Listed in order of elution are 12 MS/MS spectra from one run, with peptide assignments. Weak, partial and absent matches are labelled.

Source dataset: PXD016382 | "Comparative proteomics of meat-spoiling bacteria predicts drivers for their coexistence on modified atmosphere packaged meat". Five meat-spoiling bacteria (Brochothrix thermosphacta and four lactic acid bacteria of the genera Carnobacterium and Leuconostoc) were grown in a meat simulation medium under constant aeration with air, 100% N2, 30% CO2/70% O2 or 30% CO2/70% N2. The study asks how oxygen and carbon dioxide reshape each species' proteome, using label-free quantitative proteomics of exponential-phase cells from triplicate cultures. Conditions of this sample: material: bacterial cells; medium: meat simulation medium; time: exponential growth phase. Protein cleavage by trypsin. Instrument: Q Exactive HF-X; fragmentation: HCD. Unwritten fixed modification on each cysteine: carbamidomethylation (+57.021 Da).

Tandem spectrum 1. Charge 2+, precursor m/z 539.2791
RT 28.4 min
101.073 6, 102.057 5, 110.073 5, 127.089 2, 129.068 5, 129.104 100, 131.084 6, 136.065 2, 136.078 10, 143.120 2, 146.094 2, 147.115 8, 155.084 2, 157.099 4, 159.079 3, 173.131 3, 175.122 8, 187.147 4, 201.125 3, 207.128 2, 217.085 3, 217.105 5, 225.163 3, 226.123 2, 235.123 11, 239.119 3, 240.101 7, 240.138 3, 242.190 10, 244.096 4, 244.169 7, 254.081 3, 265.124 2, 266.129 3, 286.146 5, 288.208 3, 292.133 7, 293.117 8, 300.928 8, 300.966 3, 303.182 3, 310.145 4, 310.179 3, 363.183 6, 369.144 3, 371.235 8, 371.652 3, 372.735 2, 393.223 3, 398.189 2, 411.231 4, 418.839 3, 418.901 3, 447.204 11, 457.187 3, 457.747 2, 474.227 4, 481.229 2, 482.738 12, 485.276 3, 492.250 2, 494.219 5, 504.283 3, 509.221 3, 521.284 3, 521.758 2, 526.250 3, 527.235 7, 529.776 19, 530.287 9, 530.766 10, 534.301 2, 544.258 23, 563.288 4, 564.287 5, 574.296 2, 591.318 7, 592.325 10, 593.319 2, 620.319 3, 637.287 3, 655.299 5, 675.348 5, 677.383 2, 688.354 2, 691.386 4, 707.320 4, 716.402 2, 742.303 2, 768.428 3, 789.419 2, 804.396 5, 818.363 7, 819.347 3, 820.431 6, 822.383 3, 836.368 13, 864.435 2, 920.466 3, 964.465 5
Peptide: LKEYPHQY
Match probability: 99%
Peaks accounted for:
| m/z | ion |
|---|---|
| 310.145 | y2 |
| 447.204 | y3 |
| 544.258 | y4 |
| 707.320 | y5 |
| 836.368 | y6 |
| 964.465 | y7 |
| 482.738 | y7++ |
| 242.190 | b2 |
| 371.235 | b3 |
| 534.301 | b4 |
| 292.133 | y2-H2O |
| 293.117 | y2-NH3 |
| 526.250 | y4-H2O |
| 527.235 | y4-NH3 |
| 818.363 | y6-H2O |
| 819.347 | y6-NH3 |
| 474.227 | y7-NH3++ |
| 225.163 | b2-NH3 |
| 530.766 | precursor-NH3++ |
| 363.183 | int(PHQ) |
| 398.189 | int(YPH) |
| 101.073 | imm(Q) |
| 102.057 | imm(E) |
| 110.073 | imm(H) |
| 136.078 | imm(Y) |

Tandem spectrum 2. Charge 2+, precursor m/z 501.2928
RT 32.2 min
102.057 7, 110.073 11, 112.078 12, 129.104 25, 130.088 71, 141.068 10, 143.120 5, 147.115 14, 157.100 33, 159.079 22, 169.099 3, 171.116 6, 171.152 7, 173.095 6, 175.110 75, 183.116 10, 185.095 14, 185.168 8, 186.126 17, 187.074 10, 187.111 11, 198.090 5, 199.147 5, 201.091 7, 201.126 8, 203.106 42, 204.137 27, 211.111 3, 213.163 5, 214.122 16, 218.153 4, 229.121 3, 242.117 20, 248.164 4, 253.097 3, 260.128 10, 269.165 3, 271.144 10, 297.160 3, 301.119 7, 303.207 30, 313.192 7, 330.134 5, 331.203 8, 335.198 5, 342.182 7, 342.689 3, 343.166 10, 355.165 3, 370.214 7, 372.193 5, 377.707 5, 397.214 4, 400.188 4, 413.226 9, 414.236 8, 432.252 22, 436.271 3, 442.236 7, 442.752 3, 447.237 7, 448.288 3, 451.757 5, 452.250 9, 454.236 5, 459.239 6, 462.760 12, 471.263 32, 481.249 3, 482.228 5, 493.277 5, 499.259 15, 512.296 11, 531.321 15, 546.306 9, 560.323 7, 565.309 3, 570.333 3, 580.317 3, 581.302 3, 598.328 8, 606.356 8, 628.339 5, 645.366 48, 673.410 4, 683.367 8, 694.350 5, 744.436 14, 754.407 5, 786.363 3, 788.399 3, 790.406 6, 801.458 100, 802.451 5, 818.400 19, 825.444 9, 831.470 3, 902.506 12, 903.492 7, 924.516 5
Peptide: VLSNGT(-18.01)LSTK
Match probability: 85%
Peaks accounted for:
| m/z | ion |
|---|---|
| 147.115 | y1 |
| 248.164 | y2 |
| 335.198 | y3 |
| 531.321 | y5 |
| 902.506 | y9 |
| 451.757 | y9++ |
| 213.163 | b2 |
| 414.236 | b4 |
| 471.263 | b5 |
| 129.104 | y1-H2O |
| 130.088 | y1-NH3 |
| 570.333 | y6-H2O |
| 342.689 | y7-H2O++ |
| 442.752 | y9-H2O++ |
| 397.214 | b4-NH3 |
| 454.236 | b5-NH3 |
| 185.168 | a2 |

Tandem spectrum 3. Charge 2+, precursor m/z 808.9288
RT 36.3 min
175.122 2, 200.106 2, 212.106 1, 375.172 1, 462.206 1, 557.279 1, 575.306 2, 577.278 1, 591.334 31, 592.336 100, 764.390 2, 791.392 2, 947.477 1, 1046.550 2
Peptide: AQQELVDDEEALKK as its M+1 isotope
Match probability: 60%
Peaks accounted for:
| m/z | ion |
|---|---|
| 947.477 | y8 |
| 1046.550 | y9 |
| 200.106 | b2 |
| 764.390 | y13-NH3++ |

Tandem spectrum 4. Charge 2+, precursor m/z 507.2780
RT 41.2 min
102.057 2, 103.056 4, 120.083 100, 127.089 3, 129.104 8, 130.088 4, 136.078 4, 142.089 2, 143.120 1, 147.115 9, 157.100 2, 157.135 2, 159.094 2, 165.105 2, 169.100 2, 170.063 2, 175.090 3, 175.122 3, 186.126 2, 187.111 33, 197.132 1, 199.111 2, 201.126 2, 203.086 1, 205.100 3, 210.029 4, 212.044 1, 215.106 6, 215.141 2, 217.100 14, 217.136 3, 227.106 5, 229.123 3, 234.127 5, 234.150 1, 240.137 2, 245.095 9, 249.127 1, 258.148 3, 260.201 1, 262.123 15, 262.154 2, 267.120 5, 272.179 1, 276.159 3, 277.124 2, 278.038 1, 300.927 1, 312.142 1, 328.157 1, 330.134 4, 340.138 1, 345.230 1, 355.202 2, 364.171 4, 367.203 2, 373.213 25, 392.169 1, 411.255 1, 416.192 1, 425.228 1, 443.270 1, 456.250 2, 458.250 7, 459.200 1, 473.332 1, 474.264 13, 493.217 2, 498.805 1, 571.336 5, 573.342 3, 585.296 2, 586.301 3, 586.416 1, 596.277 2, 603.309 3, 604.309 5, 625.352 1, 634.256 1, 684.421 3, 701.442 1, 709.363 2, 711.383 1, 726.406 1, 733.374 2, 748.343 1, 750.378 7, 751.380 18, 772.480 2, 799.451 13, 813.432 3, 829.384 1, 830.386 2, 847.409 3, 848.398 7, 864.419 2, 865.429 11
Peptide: no reliable match

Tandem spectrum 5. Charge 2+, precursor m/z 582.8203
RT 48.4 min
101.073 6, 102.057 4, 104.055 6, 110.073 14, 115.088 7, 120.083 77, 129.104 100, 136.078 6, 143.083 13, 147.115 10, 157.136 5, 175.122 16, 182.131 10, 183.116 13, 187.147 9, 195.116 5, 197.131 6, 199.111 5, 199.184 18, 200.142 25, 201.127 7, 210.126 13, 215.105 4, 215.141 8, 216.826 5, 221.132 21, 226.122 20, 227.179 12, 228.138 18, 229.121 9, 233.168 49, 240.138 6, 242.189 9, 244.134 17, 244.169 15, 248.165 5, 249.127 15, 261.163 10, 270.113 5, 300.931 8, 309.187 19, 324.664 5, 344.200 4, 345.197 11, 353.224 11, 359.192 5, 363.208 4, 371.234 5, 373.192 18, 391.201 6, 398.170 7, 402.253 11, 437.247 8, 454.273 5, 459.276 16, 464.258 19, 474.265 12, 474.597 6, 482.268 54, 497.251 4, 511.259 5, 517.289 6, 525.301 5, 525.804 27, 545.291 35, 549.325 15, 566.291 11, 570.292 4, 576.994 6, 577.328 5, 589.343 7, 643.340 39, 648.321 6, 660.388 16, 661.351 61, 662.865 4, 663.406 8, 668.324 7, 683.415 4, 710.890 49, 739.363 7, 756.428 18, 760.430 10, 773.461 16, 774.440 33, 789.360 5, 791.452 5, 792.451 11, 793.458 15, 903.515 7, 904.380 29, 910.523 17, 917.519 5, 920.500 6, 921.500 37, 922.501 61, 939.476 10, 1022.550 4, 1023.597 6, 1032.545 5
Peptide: AATFIW(+15.99)GAGVR
Match probability: 90%
Peaks accounted for:
| m/z | ion |
|---|---|
| 175.122 | y1 |
| 402.253 | y4 |
| 459.276 | y5 |
| 661.351 | y6 |
| 774.440 | y7 |
| 921.500 | y8 |
| 1022.550 | y9 |
| 143.083 | b2 |
| 244.134 | b3 |
| 391.201 | b4 |
| 226.122 | b3-H2O |
| 373.192 | b4-H2O |
| 115.088 | a2 |
| 363.208 | a4 |
| 228.138 | int(AGV) |
| 120.083 | imm(F) |

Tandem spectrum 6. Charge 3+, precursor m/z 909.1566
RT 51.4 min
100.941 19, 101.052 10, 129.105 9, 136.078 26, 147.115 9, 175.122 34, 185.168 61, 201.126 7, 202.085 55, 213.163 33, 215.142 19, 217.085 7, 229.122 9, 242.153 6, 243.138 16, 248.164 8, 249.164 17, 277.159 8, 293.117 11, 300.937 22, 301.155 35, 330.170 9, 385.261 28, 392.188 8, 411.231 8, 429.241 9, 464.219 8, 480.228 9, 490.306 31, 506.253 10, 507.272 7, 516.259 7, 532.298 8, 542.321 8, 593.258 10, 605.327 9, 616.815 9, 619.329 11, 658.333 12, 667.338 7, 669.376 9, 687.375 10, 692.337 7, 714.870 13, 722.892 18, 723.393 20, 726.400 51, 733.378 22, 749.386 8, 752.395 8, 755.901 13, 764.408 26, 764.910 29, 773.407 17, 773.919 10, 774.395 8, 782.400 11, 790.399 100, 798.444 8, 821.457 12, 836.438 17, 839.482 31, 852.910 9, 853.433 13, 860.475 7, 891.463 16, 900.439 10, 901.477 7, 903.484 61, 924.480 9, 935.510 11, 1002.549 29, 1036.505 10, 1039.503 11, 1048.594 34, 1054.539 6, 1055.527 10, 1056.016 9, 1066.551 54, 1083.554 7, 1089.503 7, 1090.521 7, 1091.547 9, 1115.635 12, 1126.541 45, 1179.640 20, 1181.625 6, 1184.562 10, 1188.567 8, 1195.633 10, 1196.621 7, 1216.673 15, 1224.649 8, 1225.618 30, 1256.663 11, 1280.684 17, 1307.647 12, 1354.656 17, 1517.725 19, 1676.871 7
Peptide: VISELQQHLPNNATLYIGNSM(+15.99)PIR as its M+1 isotope
Match probability: 99%
Peaks accounted for:
| m/z | ion |
|---|---|
| 175.122 | y1 |
| 385.261 | y3 |
| 532.298 | y4 |
| 619.329 | y5 |
| 733.378 | y6 |
| 790.399 | y7 |
| 903.484 | y8 |
| 1066.551 | y9 |
| 1179.640 | y10 |
| 1280.684 | y11 |
| 1676.871 | y15 |
| 1256.663 | y22++ |
| 213.163 | b2 |
| 429.241 | b4 |
| 542.321 | b5 |
| 798.444 | b7 |
| 935.510 | b8 |
| 1048.594 | b9 |
| 687.375 | b12++ |
| 722.892 | b13++ |
| 669.376 | y6-CH4SO |
| 726.400 | y7-CH4SO |
| 839.482 | y8-CH4SO |
| 1002.549 | y9-CH4SO |
| 1115.635 | y10-CH4SO |
| 1083.554 | y19-NH3++ |
| 1224.649 | y22-CH4SO++ |
| 411.231 | b4-H2O |
| 764.408 | b14-H2O++ |
| 764.910 | b14-NH3++ |
| 185.168 | a2 |
| 201.126 | int(IS) |
| 202.085 | int(NS) |
| 215.142 | int(TL) |
| 217.085 | int(SE) |
| 242.153 | int(LQ) |
| 243.138 | int(EL) |
| 249.164 | int(LY-CO) |
| 277.159 | int(LY) |
| 330.170 | int(ISE) |
| 507.272 | int(LQQH) |
| 136.078 | imm(Y) |
| 723.393 | b13++ isotope |

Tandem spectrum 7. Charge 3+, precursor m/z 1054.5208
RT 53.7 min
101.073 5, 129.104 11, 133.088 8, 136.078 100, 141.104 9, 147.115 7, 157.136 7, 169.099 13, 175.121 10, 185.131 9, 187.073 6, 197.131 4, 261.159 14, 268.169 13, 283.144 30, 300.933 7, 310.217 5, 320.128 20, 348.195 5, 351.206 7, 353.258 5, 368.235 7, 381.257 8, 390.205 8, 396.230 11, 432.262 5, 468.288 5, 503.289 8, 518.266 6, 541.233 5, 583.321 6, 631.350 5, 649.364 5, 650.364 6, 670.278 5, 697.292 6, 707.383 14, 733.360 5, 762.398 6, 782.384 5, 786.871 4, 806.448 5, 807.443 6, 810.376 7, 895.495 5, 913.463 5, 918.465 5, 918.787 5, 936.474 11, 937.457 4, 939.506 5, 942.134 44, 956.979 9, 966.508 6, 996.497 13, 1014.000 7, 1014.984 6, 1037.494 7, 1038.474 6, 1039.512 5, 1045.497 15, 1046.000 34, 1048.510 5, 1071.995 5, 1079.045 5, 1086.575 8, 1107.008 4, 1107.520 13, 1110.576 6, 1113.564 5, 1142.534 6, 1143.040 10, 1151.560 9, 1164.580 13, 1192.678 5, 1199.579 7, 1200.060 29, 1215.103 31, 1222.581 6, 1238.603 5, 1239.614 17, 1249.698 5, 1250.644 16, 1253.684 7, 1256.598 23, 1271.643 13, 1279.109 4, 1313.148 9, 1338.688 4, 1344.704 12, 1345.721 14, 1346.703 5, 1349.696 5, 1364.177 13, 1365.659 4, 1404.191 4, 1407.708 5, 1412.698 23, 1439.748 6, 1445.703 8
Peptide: LAYSTLIN(+0.98)AADYTNSVSHSPYESPQQFR as its M+1 isotope
Match probability: 60%
Alternative assignments: LAYSTLINAADYTN(+0.98)SVSHSPYESPQQFR as its M+1 isotope (30%)
Peaks accounted for under the best match:
| m/z | ion |
|---|---|
| 175.121 | y1 |
| 762.398 | y6 |
| 1151.560 | y9 |
| 1238.603 | y10 |
| 1107.008 | y19++ |
| 1142.534 | y20++ |
| 1256.598 | y22++ |
| 1313.148 | y23++ |
| 185.131 | b2 |
| 348.195 | b3 |
| 649.364 | b6 |
| 1200.060 | b22++ |
| 1037.494 | y8-NH3 |
| 518.266 | b5-H2O |
| 631.350 | b6-H2O |
| 996.497 | b19-H2O++ |
| 1045.497 | b20-NH3++ |
| 157.136 | a2 |
| 1048.510 | precursor-NH3+++ |
| 101.073 | imm(Q) |
| 136.078 | imm(Y) |
| 650.364 | b6 isotope |
| 1046.000 | b20-NH3++ isotope |
| 1143.040 | y20++ isotope |
| 1239.614 | y10 isotope |

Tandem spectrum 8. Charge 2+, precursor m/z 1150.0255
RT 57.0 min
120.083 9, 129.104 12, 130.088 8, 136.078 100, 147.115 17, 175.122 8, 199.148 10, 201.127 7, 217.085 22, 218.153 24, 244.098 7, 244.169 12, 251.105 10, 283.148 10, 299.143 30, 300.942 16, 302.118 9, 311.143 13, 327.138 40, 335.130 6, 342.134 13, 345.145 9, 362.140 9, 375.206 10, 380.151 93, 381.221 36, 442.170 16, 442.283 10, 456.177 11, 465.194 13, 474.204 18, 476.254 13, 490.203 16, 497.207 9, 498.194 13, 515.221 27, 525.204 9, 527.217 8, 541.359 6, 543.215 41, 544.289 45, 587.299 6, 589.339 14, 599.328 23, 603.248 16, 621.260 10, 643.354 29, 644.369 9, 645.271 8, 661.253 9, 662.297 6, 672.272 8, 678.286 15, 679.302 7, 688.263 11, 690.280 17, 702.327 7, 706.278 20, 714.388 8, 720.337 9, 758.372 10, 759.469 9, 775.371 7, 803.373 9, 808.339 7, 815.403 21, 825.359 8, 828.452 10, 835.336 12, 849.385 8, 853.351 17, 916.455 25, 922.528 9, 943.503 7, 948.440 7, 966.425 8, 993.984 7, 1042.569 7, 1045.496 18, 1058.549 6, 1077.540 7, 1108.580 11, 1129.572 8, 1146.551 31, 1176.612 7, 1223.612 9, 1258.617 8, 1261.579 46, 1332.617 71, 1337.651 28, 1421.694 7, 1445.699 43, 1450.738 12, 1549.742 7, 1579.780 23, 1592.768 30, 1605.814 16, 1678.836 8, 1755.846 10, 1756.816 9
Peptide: TDYYYFLADTETGDVYYAK as its M+1 isotope
Match probability: 99%
Peaks accounted for:
| m/z | ion |
|---|---|
| 147.115 | y1 |
| 218.153 | y2 |
| 381.221 | y3 |
| 544.289 | y4 |
| 643.354 | y5 |
| 815.403 | y7 |
| 916.455 | y8 |
| 1045.496 | y9 |
| 1146.551 | y10 |
| 1261.579 | y11 |
| 1332.617 | y12 |
| 1445.699 | y13 |
| 1592.768 | y14 |
| 1755.846 | y15 |
| 217.085 | b2 |
| 380.151 | b3 |
| 543.215 | b4 |
| 706.278 | b5 |
| 853.351 | b6 |
| 129.104 | y1-H2O |
| 130.088 | y1-NH3 |
| 201.127 | y2-NH3 |
| 362.140 | b3-H2O |
| 525.204 | b4-H2O |
| 835.336 | b6-H2O |
| 515.221 | a4 |
| 678.286 | a5 |
| 825.359 | a6 |
| 283.148 | int(YF-CO) |
| 299.143 | int(YY-CO) |
| 311.143 | int(YF) |
| 327.138 | int(YY) |
| 442.170 | int(DYY) |
| 490.203 | int(YYY) |
| 587.299 | int(YYFL) |
| 120.083 | imm(F) |
| 136.078 | imm(Y) |

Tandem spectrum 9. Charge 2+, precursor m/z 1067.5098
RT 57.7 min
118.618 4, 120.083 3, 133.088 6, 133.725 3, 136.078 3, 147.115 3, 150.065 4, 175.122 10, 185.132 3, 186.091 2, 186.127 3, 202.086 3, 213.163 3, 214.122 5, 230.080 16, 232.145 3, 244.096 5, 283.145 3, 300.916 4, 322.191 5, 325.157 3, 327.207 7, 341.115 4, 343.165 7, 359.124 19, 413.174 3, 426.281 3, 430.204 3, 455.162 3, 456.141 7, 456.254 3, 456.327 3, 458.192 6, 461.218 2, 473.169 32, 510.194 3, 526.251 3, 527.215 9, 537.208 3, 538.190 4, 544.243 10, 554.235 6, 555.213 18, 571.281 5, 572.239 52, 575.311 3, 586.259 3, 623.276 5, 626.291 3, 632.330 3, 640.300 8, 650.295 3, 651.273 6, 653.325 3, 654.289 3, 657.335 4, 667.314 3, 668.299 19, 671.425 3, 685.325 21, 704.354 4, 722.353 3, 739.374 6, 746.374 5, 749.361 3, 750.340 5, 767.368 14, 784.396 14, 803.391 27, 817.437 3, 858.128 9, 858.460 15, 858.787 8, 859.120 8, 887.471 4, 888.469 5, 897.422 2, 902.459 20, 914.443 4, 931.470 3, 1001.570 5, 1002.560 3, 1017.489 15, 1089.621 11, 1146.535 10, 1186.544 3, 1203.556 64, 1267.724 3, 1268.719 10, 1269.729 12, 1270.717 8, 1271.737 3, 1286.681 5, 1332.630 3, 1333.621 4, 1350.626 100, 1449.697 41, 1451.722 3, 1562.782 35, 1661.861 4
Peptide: NDENVLVFGEDVGNN(-17.03)GGVFR
Match probability: 45%
Alternative assignments: NDENVLVFGEDVGN(-17.03)NGGVFR (25%)
The doubt is over which residue is modified.
Peaks accounted for under the best match:
| m/z | ion |
|---|---|
| 175.122 | y1 |
| 322.191 | y2 |
| 632.330 | y6 |
| 746.374 | y7 |
| 803.391 | y8 |
| 902.459 | y9 |
| 1017.489 | y10 |
| 1146.535 | y11 |
| 1203.556 | y12 |
| 1350.626 | y13 |
| 1449.697 | y14 |
| 1562.782 | y15 |
| 1661.861 | y16 |
| 230.080 | b2 |
| 359.124 | b3 |
| 473.169 | b4 |
| 572.239 | b5 |
| 685.325 | b6 |
| 784.396 | b7 |
| 931.470 | b8 |
| 341.115 | b3-H2O |
| 455.162 | b4-H2O |
| 456.141 | b4-NH3 |
| 555.213 | b5-NH3 |
| 667.314 | b6-H2O |
| 668.299 | b6-NH3 |
| 767.368 | b7-NH3 |
| 914.443 | b8-NH3 |
| 202.086 | a2 |
| 544.243 | a5 |
| 186.127 | int(NV-CO) |
| 213.163 | int(VL) |
| 214.122 | int(NV) |
| 244.096 | int(EN) |
| 325.157 | int(ENV-H2O) |
| 327.207 | int(NVL) |
| 343.165 | int(ENV) |
| 456.254 | int(ENVL) |
| 458.192 | int(DENV) |
| 120.083 | imm(F) |

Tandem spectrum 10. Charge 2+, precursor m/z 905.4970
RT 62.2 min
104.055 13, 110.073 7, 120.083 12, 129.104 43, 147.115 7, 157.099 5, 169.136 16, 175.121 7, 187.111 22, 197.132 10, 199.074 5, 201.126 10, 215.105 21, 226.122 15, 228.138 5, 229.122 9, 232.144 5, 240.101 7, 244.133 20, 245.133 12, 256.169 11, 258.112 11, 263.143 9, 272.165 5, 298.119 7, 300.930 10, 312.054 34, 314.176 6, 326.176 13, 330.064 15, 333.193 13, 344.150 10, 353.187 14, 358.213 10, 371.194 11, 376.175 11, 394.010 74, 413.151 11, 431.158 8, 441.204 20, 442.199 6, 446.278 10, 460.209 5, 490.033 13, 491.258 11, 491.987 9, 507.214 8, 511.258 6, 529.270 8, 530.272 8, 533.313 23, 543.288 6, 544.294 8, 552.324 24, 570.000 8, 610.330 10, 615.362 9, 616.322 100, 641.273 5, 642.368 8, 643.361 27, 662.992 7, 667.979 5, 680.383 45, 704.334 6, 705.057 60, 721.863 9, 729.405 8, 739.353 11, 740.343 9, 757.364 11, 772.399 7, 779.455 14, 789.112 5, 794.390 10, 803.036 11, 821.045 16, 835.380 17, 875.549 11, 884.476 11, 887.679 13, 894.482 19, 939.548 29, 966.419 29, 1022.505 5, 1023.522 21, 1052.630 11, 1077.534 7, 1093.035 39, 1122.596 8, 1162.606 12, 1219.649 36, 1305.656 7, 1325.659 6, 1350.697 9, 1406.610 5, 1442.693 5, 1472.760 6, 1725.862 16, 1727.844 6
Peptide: EWDLNVLPIIPPQM(+15.99)K as its M+1 isotope
Match probability: 80%
Peaks accounted for:
| m/z | ion |
|---|---|
| 147.115 | y1 |
| 616.322 | y5 |
| 729.405 | y6 |
| 939.548 | y8 |
| 1052.630 | y9 |
| 431.158 | b3 |
| 757.364 | b6 |
| 129.104 | y1-H2O |
| 358.213 | y3-CH4SO |
| 552.324 | y5-CH4SO |
| 875.549 | y8-CH4SO |
| 298.119 | b2-H2O |
| 413.151 | b3-H2O |
| 641.273 | b5-NH3 |
| 739.353 | b6-H2O |
| 740.343 | b6-NH3 |
| 104.055 | imm(M) |

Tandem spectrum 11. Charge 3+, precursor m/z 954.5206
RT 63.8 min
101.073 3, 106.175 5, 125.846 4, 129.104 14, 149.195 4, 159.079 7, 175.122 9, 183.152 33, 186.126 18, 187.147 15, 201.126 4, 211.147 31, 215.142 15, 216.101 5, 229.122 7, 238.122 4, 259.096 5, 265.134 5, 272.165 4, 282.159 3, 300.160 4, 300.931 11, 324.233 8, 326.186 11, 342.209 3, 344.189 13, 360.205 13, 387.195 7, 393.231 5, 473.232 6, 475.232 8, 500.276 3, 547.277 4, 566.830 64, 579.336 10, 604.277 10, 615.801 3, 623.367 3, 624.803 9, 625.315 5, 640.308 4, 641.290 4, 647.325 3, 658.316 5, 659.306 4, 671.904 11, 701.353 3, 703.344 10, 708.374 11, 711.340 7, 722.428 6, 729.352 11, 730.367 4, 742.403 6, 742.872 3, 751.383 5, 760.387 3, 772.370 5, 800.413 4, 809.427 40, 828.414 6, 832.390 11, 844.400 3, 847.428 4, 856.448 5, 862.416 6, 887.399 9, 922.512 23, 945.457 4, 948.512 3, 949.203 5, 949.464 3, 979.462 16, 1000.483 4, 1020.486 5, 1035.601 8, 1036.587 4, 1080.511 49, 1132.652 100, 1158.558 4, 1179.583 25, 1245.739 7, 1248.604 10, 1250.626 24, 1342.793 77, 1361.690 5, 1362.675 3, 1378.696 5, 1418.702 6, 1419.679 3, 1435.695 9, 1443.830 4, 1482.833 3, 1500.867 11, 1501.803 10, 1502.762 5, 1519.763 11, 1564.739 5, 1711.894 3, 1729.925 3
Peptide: GTGKW(+15.99)TSQSALDLGTPLPLITESVFAR
Match probability: 75%
Peaks accounted for:
| m/z | ion |
|---|---|
| 175.122 | y1 |
| 393.231 | y3 |
| 579.336 | y5 |
| 708.374 | y6 |
| 809.427 | y7 |
| 922.512 | y8 |
| 1035.601 | y9 |
| 1132.652 | y10 |
| 566.830 | y10++ |
| 1245.739 | y11 |
| 623.367 | y11++ |
| 1342.793 | y12 |
| 671.904 | y12++ |
| 1443.830 | y13 |
| 722.428 | y13++ |
| 1500.867 | y14 |
| 159.079 | b2 |
| 216.101 | b3 |
| 647.325 | b6 |
| 862.416 | b8 |
| 949.464 | b9 |
| 475.232 | b9++ |
| 1020.486 | b10 |
| 1248.604 | b12 |
| 624.803 | b12++ |
| 1361.690 | b13 |
| 1418.702 | b14 |
| 1519.763 | b15 |
| 760.387 | b15++ |
| 326.186 | b4-H2O |
| 844.400 | b8-H2O |
| 615.801 | b12-H2O++ |
| 701.353 | b14-NH3++ |
| 751.383 | b15-H2O++ |
| 1711.894 | b17-H2O |
| 856.448 | b17-H2O++ |
| 948.512 | precursor-H2O+++ |
| 183.152 | int(PL-CO) |
| 186.126 | int(GK) |
| 187.147 | int(IT-CO) |
| 201.126 | int(LD-CO) |
| 211.147 | int(PL) |
| 215.142 | int(IT) |
| 229.122 | int(LD) |
| 272.165 | int(SAL) |
| 300.160 | int(ALD) |
| 324.233 | int(LPL) |
| 342.209 | int(LDL) |
| 344.189 | int(ITE) |
| 387.195 | int(SALD) |
| 101.073 | imm(Q) |

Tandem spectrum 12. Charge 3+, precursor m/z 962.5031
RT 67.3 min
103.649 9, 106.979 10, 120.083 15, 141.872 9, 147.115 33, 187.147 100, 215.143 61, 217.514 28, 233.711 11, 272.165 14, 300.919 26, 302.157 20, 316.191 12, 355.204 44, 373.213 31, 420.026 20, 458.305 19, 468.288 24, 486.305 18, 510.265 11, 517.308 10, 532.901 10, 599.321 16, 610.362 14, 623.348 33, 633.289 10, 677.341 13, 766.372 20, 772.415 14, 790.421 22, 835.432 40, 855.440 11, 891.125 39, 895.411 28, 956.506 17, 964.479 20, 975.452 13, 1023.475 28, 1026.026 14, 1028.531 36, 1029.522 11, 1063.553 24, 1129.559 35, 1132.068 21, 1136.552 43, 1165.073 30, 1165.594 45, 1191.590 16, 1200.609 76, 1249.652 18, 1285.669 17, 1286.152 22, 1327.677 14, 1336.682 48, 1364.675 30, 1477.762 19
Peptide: TLTGIAASDGIAVGPAYLLVEPDLSFEK plus a calcium ion in place of two protons (+37.947 Da), site not determined
Match probability: 40%
Peaks accounted for:
| m/z | ion |
|---|---|
| 147.115 | y1 |
| 510.265 | y4 |
| 623.348 | y5 |
| 835.432 | y7 |
| 964.479 | y8 |
| 1063.553 | y9 |
| 1129.559 | y21++ |
| 1165.073 | y22++ |
| 1200.609 | y23++ |
| 1285.669 | y25++ |
| 891.125 | y26+++ |
| 215.143 | b2 |
| 316.191 | b3 |
| 373.213 | b4 |
| 486.305 | b5 |
| 1191.590 | y23-H2O++ |
| 1327.677 | y26-NH3++ |
| 355.204 | b4-H2O |
| 468.288 | b5-H2O |
| 610.362 | b7-H2O |
| 187.147 | a2 |
| 458.305 | a5 |
| 956.506 | precursor-H2O+++ |
| 272.165 | int(LTG) |
| 120.083 | imm(F) |